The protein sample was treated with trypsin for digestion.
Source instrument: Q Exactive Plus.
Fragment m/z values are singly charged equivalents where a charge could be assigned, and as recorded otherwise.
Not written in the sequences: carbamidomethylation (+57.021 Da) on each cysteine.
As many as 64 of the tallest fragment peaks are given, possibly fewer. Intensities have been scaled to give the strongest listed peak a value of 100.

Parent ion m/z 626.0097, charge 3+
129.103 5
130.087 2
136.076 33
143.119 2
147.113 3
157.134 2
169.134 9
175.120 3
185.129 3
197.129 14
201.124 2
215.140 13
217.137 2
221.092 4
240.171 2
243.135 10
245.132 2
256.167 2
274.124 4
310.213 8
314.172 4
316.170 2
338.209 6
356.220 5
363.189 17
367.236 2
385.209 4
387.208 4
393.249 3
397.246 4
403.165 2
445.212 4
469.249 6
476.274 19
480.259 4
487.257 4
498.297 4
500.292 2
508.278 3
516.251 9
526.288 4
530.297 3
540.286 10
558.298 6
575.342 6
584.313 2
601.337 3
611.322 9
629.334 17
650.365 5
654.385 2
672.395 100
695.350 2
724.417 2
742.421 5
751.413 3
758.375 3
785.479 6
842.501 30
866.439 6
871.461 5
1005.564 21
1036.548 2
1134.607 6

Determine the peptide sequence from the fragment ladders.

The precursor at m/z 626.0097, charge 3+, has a neutral mass of 1875.007 Da.

With water plus a proton (19.018) as the starting point, the y ladder from the C-terminus reads:
y1 147.113: +128.095 = K
y3 363.189: +216.076 = maybe D + T, or E + S; order not shown
y4 476.274: +113.085 = L/I
y5 575.342: +99.068 = V
y6 672.395: +97.053 = P
y7 785.479: +113.084 = L/I
y8 842.501: +57.022 = G
y9 1005.564: +163.063 = Y
y10 1134.607: +129.043 = E
Last y ion to whole peptide (MH+): 741.41 = an open gap

b-ion series, N-terminus onward, starting at 1.007 (a proton):
b2 243.135: +242.128 = maybe E + L/I, or K + N; order not shown
b3 356.220: +113.085 = L/I
b4 487.257: +131.037 = M
b5 558.298: +71.041 = A
b6 629.334: +71.036 = A
b7 742.421: +113.087 = L/I
b8 871.461: +129.040 = E

From these steps alone: {242.128}LMAALEYGLPVL{216.076}K. L stands for leucine or isoleucine, which have the same mass.

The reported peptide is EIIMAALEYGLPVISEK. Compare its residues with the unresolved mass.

242.128 = EI (calculated 242.127)
216.076 = SE (calculated 216.075)
Whole peptide: calculated 1875.006 Da, measured 1875.007.

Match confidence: high, 99%
Peak labels:
672.40: y6+
136.08: Imm-Y
842.50: y8+
1005.56: y9+
476.27: y4+
363.19: y3+
629.33: b6+
197.13: int. PV
215.14: a2+
540.29: b5-H2O+
243.14: b2+
611.32: b6-H2O+
169.13: int. PV-CO
310.21: int. LPV
338.21: b3-H2O+
785.48: y7+
1134.61: y10+
575.34: y5+
469.25: b4-H2O+
558.30: b5+
871.46: b8+
742.42: b7+
129.10: y1-H2O+
356.22: b3+
274.12: int. MAA
387.21: int. IMAA
385.21: int. AALE
487.26: b4+
526.29: int. PVISE
221.09: int. YG
397.25: int. PVIS
314.17: int. ALE
147.11: y1+
530.30: a5+
601.34: a6+
185.13: int. AL
130.09: y1-NH3+
654.39: y6-H2O+
367.24: int. GLPV
245.13: int. IM
256.17: int. AAL
217.14: int. IM-CO
201.12: int. IS
157.13: int. AL-CO
316.17: int. IMA